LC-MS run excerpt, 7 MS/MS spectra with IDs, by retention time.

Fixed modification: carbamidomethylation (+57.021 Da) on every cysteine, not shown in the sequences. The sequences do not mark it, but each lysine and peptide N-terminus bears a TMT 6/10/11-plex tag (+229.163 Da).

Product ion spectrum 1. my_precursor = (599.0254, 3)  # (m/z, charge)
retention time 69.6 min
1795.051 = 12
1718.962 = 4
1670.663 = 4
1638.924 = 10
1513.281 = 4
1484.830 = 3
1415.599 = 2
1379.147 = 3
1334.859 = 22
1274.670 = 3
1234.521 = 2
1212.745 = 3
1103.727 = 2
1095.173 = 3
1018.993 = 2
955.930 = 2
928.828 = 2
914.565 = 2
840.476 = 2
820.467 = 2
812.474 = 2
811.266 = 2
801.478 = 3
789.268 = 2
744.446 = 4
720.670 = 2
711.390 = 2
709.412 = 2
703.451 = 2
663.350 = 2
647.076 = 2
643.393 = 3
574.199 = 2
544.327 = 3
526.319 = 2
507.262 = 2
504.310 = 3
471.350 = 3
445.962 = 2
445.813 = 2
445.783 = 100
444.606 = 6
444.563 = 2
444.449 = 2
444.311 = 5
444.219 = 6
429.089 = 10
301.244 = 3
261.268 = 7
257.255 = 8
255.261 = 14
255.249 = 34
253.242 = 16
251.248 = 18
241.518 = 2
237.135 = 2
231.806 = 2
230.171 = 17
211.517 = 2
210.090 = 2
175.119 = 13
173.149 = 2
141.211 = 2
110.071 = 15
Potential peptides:
1. VGSAVTHLKPGDR - 90%
Observed mass: 1794.054 Da
Peaks accounted for:
110.071 → immonium H
175.119 → y1
230.171 → whole tag
301.244 → a1
444.219 → y4
526.319 → y7(2+)
544.327 → b4
643.393 → b5
744.446 → b6
801.478 → y5
914.565 → y6
1795.051 → precursor

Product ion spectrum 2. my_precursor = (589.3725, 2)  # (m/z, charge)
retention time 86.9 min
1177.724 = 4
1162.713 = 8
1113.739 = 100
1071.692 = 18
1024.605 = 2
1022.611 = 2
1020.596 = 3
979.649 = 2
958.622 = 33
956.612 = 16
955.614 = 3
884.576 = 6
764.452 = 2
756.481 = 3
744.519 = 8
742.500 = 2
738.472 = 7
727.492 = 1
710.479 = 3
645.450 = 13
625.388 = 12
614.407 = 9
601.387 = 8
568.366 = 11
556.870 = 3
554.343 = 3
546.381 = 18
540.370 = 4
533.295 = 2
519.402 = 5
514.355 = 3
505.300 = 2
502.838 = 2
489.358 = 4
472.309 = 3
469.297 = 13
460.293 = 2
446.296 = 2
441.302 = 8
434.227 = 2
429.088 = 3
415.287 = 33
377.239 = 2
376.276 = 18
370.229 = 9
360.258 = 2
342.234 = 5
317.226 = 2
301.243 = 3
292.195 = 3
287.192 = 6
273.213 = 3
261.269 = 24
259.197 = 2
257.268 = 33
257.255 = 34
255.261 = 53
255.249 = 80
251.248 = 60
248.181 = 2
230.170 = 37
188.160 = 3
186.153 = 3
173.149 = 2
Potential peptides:
1. GM(+15.99)VVGIK - 90%
Observed mass: 1176.730 Da
Peaks accounted for:
230.170 → whole tag
259.197 → a1
287.192 → b1
370.229 → b2-CH4SO
376.276 → y1
434.227 → b2
469.297 → b3-CH4SO
489.358 → y2
505.300 → a3
533.295 → b3
546.381 → y3
568.366 → b4-CH4SO
625.388 → b5-CH4SO
645.450 → y4
727.492 → y5-NH3
738.472 → b6-CH4SO
744.519 → y5

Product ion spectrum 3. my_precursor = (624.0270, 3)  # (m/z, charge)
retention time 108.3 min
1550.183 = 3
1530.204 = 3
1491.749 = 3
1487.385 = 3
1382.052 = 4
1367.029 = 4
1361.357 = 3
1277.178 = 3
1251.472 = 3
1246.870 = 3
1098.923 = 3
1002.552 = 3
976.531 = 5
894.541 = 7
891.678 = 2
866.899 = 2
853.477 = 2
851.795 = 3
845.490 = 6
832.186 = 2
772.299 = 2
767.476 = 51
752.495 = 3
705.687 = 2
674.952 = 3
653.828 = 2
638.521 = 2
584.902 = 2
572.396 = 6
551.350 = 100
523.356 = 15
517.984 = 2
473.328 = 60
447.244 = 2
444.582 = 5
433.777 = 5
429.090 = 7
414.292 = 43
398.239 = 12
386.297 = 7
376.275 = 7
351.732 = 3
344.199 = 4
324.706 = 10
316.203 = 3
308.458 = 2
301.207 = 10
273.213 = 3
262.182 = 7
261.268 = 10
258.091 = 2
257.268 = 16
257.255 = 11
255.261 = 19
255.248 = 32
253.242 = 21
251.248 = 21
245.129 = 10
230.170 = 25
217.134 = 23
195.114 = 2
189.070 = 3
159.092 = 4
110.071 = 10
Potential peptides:
1. ALHPFVMGSEVPK - 99%
Observed mass: 1869.059 Da
Peaks accounted for:
110.071 → immonium H
189.070 → internal-MG
217.134 → internal-PF-CO
230.170 → whole tag
245.129 → internal-PF
273.213 → a1
301.207 → b1
324.706 → b4(2+)
344.199 → internal-PFV
376.275 → y1
386.297 → a2
398.239 → b5(2+)
414.292 → b2
473.328 → y2
523.356 → a3
551.350 → b3
572.396 → y3
845.490 → y6
894.541 → b6
976.531 → y7

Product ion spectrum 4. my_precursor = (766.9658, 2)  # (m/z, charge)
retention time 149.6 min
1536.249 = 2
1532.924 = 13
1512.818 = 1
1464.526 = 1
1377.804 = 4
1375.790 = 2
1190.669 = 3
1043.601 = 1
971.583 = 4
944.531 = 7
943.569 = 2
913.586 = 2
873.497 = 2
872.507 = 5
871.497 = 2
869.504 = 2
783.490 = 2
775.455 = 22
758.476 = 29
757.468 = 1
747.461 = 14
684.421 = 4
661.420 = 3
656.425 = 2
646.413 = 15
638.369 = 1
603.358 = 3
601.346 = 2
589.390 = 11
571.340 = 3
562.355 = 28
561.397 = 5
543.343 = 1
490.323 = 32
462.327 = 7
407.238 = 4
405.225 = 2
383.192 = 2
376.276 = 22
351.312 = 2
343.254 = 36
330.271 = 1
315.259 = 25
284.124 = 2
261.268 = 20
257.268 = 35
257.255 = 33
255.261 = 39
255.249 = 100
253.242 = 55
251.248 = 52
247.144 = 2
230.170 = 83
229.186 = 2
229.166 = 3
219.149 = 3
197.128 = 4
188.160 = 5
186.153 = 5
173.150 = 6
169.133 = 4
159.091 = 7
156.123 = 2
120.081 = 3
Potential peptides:
1. LFVGEPVWK - 99%
Observed mass: 1531.917 Da
Peaks accounted for:
120.081 → immonium F
159.091 → immonium W
230.170 → whole tag
284.124 → internal-GEP
315.259 → a1
343.254 → b1
376.276 → y1
383.192 → internal-VGEP
462.327 → a2
490.323 → b2
561.397 → a3
562.355 → y2
589.390 → b3
646.413 → b4
661.420 → y3
747.461 → a5
758.476 → y4
775.455 → b5
869.504 → y5-H2O
872.507 → b6
971.583 → b7
1043.601 → y7
1190.669 → y8
1532.924 → precursor
Probably co-isolated: LNNLVLFDK [z=2] - b3 571.340, y3 638.369, b4 684.421, b5 783.490

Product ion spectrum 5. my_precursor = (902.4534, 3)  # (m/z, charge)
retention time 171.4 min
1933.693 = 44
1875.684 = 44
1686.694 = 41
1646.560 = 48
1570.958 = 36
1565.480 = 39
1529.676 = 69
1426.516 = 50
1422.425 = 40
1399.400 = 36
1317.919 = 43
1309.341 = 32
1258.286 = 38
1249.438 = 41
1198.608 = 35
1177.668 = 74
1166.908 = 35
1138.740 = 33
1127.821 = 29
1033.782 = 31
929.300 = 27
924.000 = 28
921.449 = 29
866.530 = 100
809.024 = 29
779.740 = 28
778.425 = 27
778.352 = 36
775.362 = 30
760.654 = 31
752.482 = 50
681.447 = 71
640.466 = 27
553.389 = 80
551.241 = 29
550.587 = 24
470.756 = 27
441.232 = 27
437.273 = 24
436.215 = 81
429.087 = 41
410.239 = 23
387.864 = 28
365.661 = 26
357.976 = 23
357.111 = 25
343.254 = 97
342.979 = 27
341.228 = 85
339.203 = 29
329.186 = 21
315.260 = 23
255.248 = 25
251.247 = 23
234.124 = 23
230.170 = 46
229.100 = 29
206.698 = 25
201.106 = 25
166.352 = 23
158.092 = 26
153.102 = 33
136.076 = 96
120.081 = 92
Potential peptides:
1. LPLQANFYPMTSSSFLQDSSSR - 90%
Observed mass: 2704.338 Da
Peaks accounted for:
120.081 → immonium F
136.076 → immonium Y
158.092 → y1-NH3
230.170 → whole tag
315.260 → a1
339.203 → internal-PLQ
343.254 → b1
410.239 → internal-PLQA
436.215 → y4
551.241 → y5
553.389 → b3
681.447 → b4
752.482 → b5
775.362 → y7-NH3
866.530 → b6
921.449 → y8-H2O
1529.676 → y14

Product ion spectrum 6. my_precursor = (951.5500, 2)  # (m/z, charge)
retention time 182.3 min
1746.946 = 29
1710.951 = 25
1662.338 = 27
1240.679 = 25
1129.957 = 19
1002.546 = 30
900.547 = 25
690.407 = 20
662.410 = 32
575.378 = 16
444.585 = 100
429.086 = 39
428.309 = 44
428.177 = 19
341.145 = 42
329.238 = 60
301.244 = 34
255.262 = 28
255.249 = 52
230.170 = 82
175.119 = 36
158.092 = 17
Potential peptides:
1. VVFSPQDISLGELLR - 90%
Observed mass: 1901.085 Da
Peaks accounted for:
158.092 → y1-NH3
175.119 → y1
230.170 → whole tag
301.244 → a1
329.238 → b1
341.145 → internal-PQD
428.177 → internal-SPQD
428.309 → b2
575.378 → b3
662.410 → b4
900.547 → y8
1002.546 → b7
1240.679 → y11
1710.951 → b14-NH3

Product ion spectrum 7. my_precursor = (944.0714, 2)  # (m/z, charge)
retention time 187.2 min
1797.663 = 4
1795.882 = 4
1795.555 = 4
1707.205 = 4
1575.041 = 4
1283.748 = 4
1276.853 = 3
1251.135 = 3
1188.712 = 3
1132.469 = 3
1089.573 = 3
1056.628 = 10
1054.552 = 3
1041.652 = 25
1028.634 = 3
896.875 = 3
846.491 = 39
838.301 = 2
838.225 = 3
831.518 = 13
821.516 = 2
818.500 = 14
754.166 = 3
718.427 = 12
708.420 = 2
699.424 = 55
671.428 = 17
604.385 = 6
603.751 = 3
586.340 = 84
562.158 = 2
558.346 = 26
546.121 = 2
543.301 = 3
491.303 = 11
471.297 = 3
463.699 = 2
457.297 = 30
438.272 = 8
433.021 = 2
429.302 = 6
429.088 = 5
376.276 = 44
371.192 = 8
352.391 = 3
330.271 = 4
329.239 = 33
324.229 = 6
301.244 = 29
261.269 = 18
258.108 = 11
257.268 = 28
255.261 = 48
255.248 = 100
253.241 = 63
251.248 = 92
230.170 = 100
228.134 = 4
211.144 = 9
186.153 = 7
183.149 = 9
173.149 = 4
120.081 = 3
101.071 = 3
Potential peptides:
1. VQELFPLLNIDK - 99%
Observed mass: 1886.128 Da
Peaks accounted for:
101.071 → immonium Q
120.081 → immonium F
183.149 → internal-PL-CO
211.144 → internal-PL
228.134 → internal-LN
230.170 → whole tag
258.108 → internal-QE
301.244 → a1
324.229 → internal-PLL
329.239 → b1
371.192 → internal-QEL
376.276 → y1
429.302 → a2
438.272 → internal-PLLN
457.297 → b2
471.297 → internal-LFPL
491.303 → y2
558.346 → a3
586.340 → b3
604.385 → y3
671.428 → a4
699.424 → b4
718.427 → y4
818.500 → a5
831.518 → y5
846.491 → b5
1028.634 → a7
1041.652 → y7
1056.628 → b7
1188.712 → y8
1283.748 → b9

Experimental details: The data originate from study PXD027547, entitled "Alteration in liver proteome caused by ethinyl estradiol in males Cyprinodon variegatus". The sample comes from Cyprinodon variegatus. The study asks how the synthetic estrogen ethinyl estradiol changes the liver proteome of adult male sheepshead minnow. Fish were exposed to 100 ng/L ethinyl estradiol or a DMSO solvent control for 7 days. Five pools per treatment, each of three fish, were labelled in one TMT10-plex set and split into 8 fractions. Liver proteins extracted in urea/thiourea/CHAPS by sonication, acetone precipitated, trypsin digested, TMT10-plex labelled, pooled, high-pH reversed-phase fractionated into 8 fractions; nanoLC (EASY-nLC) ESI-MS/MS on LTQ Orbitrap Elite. Sample details: run type: fraction series; material: liver; sex: male; TMT mix: 5 ethinyl estradiol 100 ng/L pools and 5 solvent control (DMSO) pools; time: 7 days exposure. Cleaved with trypsin. The data come from LTQ Orbitrap Elite.